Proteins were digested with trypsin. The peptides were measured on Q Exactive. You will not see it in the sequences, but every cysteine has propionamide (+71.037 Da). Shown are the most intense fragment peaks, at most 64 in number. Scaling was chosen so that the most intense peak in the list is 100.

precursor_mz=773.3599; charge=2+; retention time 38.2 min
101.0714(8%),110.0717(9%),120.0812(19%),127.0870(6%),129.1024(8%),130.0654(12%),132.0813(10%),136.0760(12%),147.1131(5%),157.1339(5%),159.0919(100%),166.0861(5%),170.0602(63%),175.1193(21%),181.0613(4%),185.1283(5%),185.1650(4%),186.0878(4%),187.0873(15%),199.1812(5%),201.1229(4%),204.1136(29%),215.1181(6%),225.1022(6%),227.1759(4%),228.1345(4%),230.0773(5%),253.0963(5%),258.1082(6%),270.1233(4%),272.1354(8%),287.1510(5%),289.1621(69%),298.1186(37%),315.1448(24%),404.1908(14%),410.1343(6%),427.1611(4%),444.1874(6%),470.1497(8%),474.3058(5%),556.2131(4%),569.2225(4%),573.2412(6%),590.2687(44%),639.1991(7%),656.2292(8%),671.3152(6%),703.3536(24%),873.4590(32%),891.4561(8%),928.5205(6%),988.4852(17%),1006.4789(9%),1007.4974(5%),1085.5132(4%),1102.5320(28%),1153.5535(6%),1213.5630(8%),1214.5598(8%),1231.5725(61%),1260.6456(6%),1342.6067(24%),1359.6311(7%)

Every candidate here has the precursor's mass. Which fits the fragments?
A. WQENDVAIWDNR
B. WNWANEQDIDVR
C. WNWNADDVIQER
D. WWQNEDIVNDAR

It's A: WQENDVAIWDNR. Series b and y, matched ions: 12 for A, 3 for B, 2 for C and 2 for D.

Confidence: 99%
Peaks accounted for: 159.0919 immonium W | 289.1621 y2 | 1231.5725 y10 | 590.2687 y4 | 298.1186 b2-NH3 | 873.4590 y7 | 1102.5320 y9 | 315.1448 b2 | 703.3536 y5 | 1342.6067 y11-NH3 | 175.1193 y1 | 988.4852 y8 | 404.1908 y3 | 272.1354 y2-NH3 | 1214.5598 y10-H2O iso1 | 656.2292 b5-NH3 | 101.0714 immonium Q | 1213.5630 y10-H2O | 1359.6311 y11 | 671.3152 y11-H2O²⁺ | 573.2412 y4-NH3 | 258.1082 int(QE) | 444.1874 b3 | 185.1283 int(AI) | 230.0773 int(ND) | 287.1510 a2 | 157.1339 int(AI-CO) | 427.1611 b3-NH3